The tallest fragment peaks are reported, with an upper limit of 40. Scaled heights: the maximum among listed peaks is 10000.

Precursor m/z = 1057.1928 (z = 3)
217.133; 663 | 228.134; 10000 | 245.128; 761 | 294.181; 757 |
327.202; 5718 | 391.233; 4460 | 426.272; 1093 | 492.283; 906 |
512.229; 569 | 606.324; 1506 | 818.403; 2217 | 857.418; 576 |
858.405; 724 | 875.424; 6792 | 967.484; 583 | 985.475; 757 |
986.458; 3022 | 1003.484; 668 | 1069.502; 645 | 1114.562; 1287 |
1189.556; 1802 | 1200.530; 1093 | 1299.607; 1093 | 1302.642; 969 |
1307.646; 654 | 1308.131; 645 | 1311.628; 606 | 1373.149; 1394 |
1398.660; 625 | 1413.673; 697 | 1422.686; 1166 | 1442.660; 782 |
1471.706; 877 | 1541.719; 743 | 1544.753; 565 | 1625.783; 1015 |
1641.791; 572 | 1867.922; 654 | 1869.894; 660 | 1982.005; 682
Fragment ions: y_2 at 294.18; y_3 at 391.23; y_4 at 492.28; y_5 at 606.32; y_7 at 818.40; y_8 at 875.42; y_9 at 1003.48; y_10 at 1189.56; y_11 at 1302.64; y_13 at 1544.75; y_26^2 at 1471.71; b_2 at 228.13; b_3 at 327.20; b_4 at 426.27; b_10 at 1114.56; b_15 at 1625.78; b_17 at 1867.92; y_8-H2O at 857.42; y_8-NH3 at 858.41; y_9-H2O at 985.48; y_9-NH3 at 986.46; y_12-H2O at 1413.67; y_14-H2O at 1641.79; b_13-NH3 at 1422.69; internal-PF-CO at 217.13; internal-PF at 245.13
Best match: VQVVMNTEGRPLDADIELWQGPDNTPFK 0.99
Modified residues: none
Calculated monoisotopic mass: 3168.5550 Da
Precursor error: +0.5 ppm
Intensity explained: 82%
Cleavages seen: 14 of 27
Protein: Uncharacterized protein (PTTT1_LOCUS37578, A0A8J9SBM9)
Location: 58-85

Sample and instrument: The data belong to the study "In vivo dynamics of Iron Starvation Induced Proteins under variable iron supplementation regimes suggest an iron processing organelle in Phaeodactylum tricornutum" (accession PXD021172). The sample analysed here came from Phaeodactylum tricornutum. Experimental condition: material: cells. Peptides were generated by digestion with trypsin. MS used: Q Exactive Plus.